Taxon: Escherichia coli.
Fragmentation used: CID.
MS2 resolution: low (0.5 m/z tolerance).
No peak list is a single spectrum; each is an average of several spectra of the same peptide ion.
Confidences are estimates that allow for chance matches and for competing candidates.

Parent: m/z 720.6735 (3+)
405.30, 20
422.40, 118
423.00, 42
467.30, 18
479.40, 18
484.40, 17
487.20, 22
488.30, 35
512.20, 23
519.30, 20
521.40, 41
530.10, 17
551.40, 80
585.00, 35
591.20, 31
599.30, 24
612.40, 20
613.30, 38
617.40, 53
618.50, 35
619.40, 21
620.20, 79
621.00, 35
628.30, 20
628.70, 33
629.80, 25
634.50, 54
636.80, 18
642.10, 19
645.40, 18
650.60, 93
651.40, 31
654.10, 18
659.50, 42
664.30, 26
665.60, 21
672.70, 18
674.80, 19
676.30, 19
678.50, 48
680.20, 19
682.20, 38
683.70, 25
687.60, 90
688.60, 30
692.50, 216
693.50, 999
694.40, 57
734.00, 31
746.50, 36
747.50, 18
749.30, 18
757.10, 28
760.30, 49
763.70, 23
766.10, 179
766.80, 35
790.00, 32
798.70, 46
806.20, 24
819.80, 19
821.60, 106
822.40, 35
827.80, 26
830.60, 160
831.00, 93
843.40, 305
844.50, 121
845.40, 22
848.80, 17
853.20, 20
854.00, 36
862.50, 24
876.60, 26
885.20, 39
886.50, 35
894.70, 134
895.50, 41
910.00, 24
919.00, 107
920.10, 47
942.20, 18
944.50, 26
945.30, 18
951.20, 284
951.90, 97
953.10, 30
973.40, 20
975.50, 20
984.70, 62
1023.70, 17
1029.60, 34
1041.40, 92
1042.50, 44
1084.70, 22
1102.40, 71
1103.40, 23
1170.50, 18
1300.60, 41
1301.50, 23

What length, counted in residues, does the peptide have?
18 residues long.

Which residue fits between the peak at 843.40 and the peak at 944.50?
A residue mass of 101.05, that of threonine (T), matches the observed gap of 101.10.

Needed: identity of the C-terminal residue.
Arginine, R.

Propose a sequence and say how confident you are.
{"QMLQEM[Oxidation]GREPTPEELAER": "high, 99%"}

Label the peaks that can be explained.
mz,ion
488.30,y4
617.40,y5
746.50,y6
843.40,y7
422.40,y7(2+)
944.50,y8
1041.40,y9
521.40,y9(2+)
692.50,y12(2+)
766.10,y13(2+)
830.60,y14(2+)
894.70,y15(2+)
951.20,y16(2+)
599.30,y5-H2O
821.60,y14-H2O(2+)
551.40,b9-H2O(2+)
747.50,y6 isotope
844.50,y7 isotope
1042.50,y9 isotope

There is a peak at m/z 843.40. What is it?
The ion observed at m/z 843.40 is y7. It represents the last 7 residues (PEELAER), charge 1+.